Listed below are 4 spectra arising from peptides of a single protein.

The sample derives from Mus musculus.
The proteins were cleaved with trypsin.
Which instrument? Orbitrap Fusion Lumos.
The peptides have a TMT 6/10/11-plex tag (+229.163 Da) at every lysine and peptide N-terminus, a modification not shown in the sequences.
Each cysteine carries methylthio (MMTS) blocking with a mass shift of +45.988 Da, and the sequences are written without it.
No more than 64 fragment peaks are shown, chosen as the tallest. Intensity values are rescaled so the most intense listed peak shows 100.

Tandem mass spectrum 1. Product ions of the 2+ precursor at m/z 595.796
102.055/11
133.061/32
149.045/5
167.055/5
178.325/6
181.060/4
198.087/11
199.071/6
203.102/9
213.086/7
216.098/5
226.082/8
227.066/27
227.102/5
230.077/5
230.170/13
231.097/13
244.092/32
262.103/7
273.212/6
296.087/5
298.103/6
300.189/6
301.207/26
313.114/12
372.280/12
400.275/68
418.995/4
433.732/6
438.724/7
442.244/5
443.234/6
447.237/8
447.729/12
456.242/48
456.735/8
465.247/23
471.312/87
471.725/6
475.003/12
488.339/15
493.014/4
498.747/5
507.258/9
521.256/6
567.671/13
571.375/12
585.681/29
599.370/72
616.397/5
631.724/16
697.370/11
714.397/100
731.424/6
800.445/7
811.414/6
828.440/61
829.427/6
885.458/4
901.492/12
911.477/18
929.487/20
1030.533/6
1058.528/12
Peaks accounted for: 133.061 = y(1); 262.103 = y(2); 301.207 = b(1); 400.275 = b(2); 471.312 = b(3); 599.370 = b(4); 714.397 = b(5); 828.440 = b(6); 929.487 = b(7); 1058.528 = b(8); 244.092 = y(2)-H2O; 697.370 = b(5)-NH3; 811.414 = b(6)-NH3; 911.477 = b(7)-H2O; 273.212 = a(1); 372.280 = a(2); 571.375 = a(4); 800.445 = a(6); 901.492 = a(7); 1030.533 = a(8); 198.087 = int. NT-H2O; 203.102 = int. TE-CO; 213.086 = int. TE-H2O; 216.098 = int. NT; 230.077 = int. DN; 231.097 = int. TE; 102.055 = immonium E; 230.170 = tag ion
Peptide candidates:
  AVAQDNTEN: secure

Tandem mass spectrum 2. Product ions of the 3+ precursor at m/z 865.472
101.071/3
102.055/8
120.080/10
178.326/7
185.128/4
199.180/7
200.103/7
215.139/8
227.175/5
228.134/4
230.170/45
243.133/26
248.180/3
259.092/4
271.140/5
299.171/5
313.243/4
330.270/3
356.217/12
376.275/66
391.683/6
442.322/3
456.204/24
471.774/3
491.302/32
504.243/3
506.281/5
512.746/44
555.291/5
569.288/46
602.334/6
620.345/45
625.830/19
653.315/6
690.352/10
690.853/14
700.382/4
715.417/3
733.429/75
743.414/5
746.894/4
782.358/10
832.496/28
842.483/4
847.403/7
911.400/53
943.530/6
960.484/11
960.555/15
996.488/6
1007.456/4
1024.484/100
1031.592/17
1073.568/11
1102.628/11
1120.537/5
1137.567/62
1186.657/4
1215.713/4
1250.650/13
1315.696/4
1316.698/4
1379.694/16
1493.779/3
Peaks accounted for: 376.275 = y(1); 491.302 = y(2); 620.345 = y(3); 733.429 = y(4); 832.496 = y(5); 960.555 = y(6); 1031.592 = y(7); 1102.628 = y(8); 1215.713 = y(9); 506.281 = b(2); 653.315 = b(3); 782.358 = b(4); 911.400 = b(5); 1024.484 = b(6); 1137.567 = b(7); 1250.650 = b(8); 1379.694 = b(9); 602.334 = y(3)-H2O; 715.417 = y(4)-H2O; 943.530 = y(6)-NH3; 471.774 = y(6)-H2O++; 847.403 = b(5)-CH4SO; 960.484 = b(6)-CH4SO; 1073.568 = b(7)-CH4SO; 1186.657 = b(8)-CH4SO; 1315.696 = b(9)-CH4SO; 996.488 = a(6); 185.128 = int. LA; 199.180 = int. LI-CO; 200.103 = int. AQ; 215.139 = int. EL-CO; 227.175 = int. LI; 228.134 = int. QV; 243.133 = int. EL; 259.092 = int. EE; 271.140 = int. AAQ; 299.171 = int. AQV; 356.217 = int. ELI; 101.071 = immonium Q; 102.055 = immonium E; 120.080 = immonium F; 230.170 = tag ion; 1316.698 = b(9)-CH4SO isotope
Peptide candidates:
  FEM(ox)EELILELAAQVLEDK: secure

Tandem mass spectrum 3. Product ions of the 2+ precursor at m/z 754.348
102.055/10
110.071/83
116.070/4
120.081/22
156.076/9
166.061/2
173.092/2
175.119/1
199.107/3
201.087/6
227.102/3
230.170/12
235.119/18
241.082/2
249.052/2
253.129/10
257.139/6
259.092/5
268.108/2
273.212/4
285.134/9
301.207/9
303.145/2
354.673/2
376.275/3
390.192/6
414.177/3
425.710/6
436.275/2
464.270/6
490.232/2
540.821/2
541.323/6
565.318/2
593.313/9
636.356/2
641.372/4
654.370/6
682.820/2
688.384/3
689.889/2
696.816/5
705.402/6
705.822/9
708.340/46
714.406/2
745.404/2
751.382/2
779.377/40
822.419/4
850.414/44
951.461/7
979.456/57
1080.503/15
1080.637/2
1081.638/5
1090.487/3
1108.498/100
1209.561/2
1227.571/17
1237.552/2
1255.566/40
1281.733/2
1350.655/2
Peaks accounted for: 116.070 = y(1); 253.129 = y(2); 301.207 = b(1); 464.270 = b(2); 593.313 = b(3); 708.340 = b(4); 779.377 = b(5); 850.414 = b(6); 979.456 = b(7); 1108.498 = b(8); 1255.566 = b(9); 696.816 = b(10)++; 235.119 = y(2)-H2O; 1090.487 = b(8)-H2O; 1237.552 = b(9)-H2O; 273.212 = a(1); 436.275 = a(2); 565.318 = a(3); 751.382 = a(5); 822.419 = a(6); 951.461 = a(7); 1080.503 = a(8); 1227.571 = a(9); 173.092 = int. AE-CO; 201.087 = int. AE; 241.082 = int. EE-H2O; 257.139 = int. FH-CO; 259.092 = int. EE; 285.134 = int. FH; 414.177 = int. EFH; 102.055 = immonium E; 110.071 = immonium H; 120.081 = immonium F; 230.170 = tag ion
Peptide candidates:
  AYEDAAEEFHP: secure

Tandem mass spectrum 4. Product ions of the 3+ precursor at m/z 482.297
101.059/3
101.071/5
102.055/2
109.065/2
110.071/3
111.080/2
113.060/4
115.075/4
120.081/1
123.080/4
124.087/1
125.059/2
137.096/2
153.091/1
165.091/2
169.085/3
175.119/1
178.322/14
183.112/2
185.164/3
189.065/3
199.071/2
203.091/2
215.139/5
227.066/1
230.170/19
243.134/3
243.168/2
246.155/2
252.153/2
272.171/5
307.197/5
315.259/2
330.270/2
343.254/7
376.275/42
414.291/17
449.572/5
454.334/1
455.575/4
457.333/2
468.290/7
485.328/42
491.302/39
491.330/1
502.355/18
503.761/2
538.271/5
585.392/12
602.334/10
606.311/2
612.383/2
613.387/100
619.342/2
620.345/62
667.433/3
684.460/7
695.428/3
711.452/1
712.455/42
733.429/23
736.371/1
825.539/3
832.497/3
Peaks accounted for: 376.275 = y(1); 491.302 = y(2); 246.155 = y(2)++; 620.345 = y(3); 733.429 = y(4); 832.497 = y(5); 343.254 = b(1); 414.291 = b(2); 485.328 = b(3); 613.387 = b(4); 712.455 = b(5); 825.539 = b(6); 602.334 = y(3)-H2O; 695.428 = b(5)-NH3; 315.259 = a(1); 457.333 = a(3); 585.392 = a(4); 684.460 = a(5); 215.139 = int. LE-CO; 243.134 = int. LE; 101.071 = immonium Q; 102.055 = immonium E; 230.170 = tag ion
Peptide candidates:
  LAAQVLEDK: secure

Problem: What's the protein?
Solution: Calsequestrin-1 (Casq1, O09165).

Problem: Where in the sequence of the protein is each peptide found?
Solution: FEMEELILELAAQVLEDK (85-102), LAAQVLEDK (94-102), AYEDAAEEFHP (196-206), AVAQDNTEN (305-313).

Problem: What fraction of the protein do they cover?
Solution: Coverage by residue: 38 of 405 (9%).